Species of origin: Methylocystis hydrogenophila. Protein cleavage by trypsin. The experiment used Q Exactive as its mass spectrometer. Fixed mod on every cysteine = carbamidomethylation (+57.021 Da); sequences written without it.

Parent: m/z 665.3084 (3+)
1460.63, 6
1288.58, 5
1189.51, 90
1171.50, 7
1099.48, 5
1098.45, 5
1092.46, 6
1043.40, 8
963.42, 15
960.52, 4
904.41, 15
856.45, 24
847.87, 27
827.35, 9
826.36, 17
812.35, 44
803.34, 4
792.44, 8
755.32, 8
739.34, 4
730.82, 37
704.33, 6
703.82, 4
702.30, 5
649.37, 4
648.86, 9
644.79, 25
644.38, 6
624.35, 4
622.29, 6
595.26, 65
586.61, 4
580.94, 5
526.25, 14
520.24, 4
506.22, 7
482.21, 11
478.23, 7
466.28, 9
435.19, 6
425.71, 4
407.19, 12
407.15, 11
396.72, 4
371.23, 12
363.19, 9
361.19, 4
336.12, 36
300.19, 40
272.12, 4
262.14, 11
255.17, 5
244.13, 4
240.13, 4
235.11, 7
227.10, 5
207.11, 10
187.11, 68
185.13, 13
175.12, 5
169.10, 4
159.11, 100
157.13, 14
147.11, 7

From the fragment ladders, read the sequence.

Converting the precursor at m/z 665.3084 (3+) to neutral mass gives 1992.903 Da.

y ladder, starting at 19.018 for water plus a proton, read from the C-terminus:
y1 147.11: +128.09 = K
y2 262.14: +115.03 = D
y3 363.19: +101.05 = T
y4 526.25: +163.06 = Y
y6 755.32: +229.07 = a mass that would fit D + N
y7 826.36: +71.04 = A
y8 963.42: +137.06 = H
y9 1092.46: +129.04 = E
y10 1189.51: +97.05 = P
y11 1288.58: +99.07 = V
y13 1460.63: +172.05 = a mass that would fit D + G
Subtracting the last y ion from MH+: 533.28 = a stretch that the mass alone does not identify

b series, read from the N-terminus, starting from a proton (1.007):
b2 187.11: +186.10 = a mass that would fit S + V
b3 300.19: +113.08 = L/I
b4 371.23: +71.04 = A

Joining the ladders at b 371.23 and y 1460.63: 163.06 = Y

So far the sequence reads [186.10]LAY[172.05]VPEHA[229.07]YTDK, with masses in place of the unread parts. I and L are not distinguished.

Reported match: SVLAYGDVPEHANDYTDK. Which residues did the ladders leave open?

The gap of 186.10 is SV, calculated 186.100.
The gap of 172.05 is GD, calculated 172.048.
The gap of 229.07 is ND, calculated 229.070.
Calculated mass 1992.907 Da; observed 1992.903 Da.

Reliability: secure
Fragment assignments: {"147.11": "y1", "157.13": "internal LA-CO", "159.11": "a2", "169.10": "b2-H2O", "185.13": "internal LA", "187.11": "b2", "207.11": "internal AY-CO", "227.10": "internal PE", "235.11": "internal AY", "244.13": "y2-H2O", "262.14": "y2", "272.12": "internal GDV", "300.19": "b3", "336.12": "internal YGD", "363.19": "y3", "371.23": "b4", "407.15": "internal AYGD", "435.19": "internal YGDV", "482.21": "y8++", "526.25": "y4", "595.26": "y10++", "644.79": "y11++", "702.30": "y12++", "730.82": "y13++", "755.32": "y6", "803.34": "y14-H2O++", "812.35": "y14++", "826.36": "y7", "847.87": "y15++", "904.41": "y16++", "963.42": "y8", "1092.46": "y9", "1171.50": "y10-H2O", "1189.51": "y10", "1288.58": "y11", "1460.63": "y13"}